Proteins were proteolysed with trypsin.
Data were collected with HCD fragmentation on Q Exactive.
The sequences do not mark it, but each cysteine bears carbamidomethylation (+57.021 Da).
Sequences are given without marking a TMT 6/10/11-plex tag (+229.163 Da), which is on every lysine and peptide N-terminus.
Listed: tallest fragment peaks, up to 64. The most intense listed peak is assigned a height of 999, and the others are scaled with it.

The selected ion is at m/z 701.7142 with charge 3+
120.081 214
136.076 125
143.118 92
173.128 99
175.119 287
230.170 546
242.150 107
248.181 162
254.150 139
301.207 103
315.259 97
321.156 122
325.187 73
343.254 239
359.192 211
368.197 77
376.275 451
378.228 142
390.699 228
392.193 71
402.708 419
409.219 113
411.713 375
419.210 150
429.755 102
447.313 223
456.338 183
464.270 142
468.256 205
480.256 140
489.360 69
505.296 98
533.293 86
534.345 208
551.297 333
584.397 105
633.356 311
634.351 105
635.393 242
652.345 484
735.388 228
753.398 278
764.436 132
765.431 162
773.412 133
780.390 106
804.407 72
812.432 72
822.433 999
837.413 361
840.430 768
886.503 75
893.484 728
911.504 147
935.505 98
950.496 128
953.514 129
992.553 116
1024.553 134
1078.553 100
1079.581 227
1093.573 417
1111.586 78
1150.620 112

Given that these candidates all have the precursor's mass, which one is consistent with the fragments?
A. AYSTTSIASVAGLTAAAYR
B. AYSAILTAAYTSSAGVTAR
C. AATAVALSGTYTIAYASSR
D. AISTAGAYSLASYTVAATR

Choose A, AYSTTSIASVAGLTAAAYR.

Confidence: firm, 99%
Assigned peaks: 175.119 [y1 +R], 409.219 [y3 +AY], 480.256 [y4 +A], 765.431 [y7 +LTA], 893.484 [y9 +AG], 992.553 [y10 +V], 1079.581 [y11 +S], 1150.620 [y12 +A], 301.207 [b1 +A], 464.270 [b2 +Y], 551.297 [b3 +S], 652.345 [b4 +T], 753.398 [b5 +T], 840.430 [b6 +S], 953.514 [b7 +I], 1024.553 [b8 +A], 1111.586 [b9 +S], 321.156 [y2-NH3], 392.193 [y3-NH3], 533.293 [b3-H2O], 735.388 [b5-H2O], 935.505 [b7-H2O], 1093.573 [b9-H2O], 812.432 [a6], 242.150 [internal AGL], 359.192 [internal SIAS], 136.076 [Imm-Y], 230.170 [intact tag]